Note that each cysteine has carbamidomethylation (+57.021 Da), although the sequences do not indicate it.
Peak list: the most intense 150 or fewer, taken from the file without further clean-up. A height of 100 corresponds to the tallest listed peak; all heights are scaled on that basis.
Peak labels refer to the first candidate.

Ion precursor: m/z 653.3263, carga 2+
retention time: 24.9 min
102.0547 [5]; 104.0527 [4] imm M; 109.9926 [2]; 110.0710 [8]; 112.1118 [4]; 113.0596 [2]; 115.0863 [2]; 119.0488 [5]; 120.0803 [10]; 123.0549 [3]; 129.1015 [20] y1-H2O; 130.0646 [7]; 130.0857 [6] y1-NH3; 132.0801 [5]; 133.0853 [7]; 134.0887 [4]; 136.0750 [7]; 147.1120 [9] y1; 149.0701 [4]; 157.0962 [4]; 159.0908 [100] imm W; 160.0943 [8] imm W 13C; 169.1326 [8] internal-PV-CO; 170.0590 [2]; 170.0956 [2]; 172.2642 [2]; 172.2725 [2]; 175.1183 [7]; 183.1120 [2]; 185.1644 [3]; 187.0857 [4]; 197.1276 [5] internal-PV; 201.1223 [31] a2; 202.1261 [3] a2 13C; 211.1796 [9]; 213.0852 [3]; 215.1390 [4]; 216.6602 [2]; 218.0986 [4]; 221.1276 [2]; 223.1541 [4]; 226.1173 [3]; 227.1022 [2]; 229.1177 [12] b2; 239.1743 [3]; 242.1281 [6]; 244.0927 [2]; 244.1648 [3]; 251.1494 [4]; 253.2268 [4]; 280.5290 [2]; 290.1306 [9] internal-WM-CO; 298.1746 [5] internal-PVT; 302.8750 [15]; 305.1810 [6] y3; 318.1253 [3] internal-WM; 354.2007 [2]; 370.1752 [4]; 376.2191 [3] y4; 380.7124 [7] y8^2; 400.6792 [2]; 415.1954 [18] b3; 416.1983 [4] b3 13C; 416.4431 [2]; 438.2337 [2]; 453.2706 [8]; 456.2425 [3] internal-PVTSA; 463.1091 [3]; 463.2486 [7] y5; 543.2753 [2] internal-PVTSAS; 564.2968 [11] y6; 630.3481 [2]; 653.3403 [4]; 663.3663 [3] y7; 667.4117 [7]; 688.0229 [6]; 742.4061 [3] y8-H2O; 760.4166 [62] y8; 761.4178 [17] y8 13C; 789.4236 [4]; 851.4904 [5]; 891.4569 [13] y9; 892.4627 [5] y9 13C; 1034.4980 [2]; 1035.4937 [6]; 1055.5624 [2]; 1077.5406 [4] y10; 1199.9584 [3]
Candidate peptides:
#1 DIWMPVTSASAK (0.99)
Formula: C58H92N14O18S | Calculated mass: 1304.6435 Da | Intensity explained: 62% | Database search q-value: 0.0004

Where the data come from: The sample originates from Mus musculus. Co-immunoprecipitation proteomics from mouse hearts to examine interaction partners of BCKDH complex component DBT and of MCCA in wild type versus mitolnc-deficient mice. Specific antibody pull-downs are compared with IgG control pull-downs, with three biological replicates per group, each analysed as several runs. Sample conditions: genotype: wild type; treatment: anti-DBT antibody pull-down. Digest: trypsin. The spectra come from Q Exactive, and fragmentation was by HCD.